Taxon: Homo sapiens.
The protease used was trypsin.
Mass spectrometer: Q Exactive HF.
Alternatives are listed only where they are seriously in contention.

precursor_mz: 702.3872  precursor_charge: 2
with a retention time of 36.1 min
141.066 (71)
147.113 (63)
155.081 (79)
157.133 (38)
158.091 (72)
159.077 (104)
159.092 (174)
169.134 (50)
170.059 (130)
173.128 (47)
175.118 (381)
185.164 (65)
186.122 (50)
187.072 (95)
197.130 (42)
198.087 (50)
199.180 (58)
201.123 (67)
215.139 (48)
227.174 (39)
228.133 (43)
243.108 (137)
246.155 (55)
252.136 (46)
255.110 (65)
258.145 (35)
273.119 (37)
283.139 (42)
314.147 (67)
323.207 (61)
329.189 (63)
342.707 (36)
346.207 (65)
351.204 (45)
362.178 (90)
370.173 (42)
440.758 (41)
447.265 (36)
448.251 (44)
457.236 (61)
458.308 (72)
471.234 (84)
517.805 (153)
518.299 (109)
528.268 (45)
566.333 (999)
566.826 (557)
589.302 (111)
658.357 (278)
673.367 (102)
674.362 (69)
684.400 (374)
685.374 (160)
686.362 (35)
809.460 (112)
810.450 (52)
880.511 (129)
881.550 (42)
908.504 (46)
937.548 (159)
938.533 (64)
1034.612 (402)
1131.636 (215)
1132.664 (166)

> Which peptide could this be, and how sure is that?
  GSQPPGPVPEGLIR | near certain, 99%

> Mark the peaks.
155.08 int. PG | 158.09 y1-17 | 159.08 int. EG-28 | 169.13 int. PV-28 | 175.12 y1 | 187.07 int. EG | 197.13 int. PV | 199.18 int. LI-28 | 227.17 int. LI | 252.14 int. PPG | 255.11 b3-18 | 273.12 b3 | 351.20 int. PGPV | 370.17 b4 | 440.76 y8(2+) | 458.31 y4 | 517.81 y10(2+) | 566.33 y11(2+) | 684.40 y6 | 880.51 y8 | 937.55 y9 | 1034.61 y10 | 1131.64 y11

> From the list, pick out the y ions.
y1, y4, y6, y8, y9, y10 and y11.

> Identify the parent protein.
Glutathione S-transferase omega-2 (GSTO2, Q9H4Y5), residues 12 to 25.

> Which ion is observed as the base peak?
For m/z 566.333, the assignment is y11(2+): the last 11 residues (PPGPVPEGLIR), charge 2+.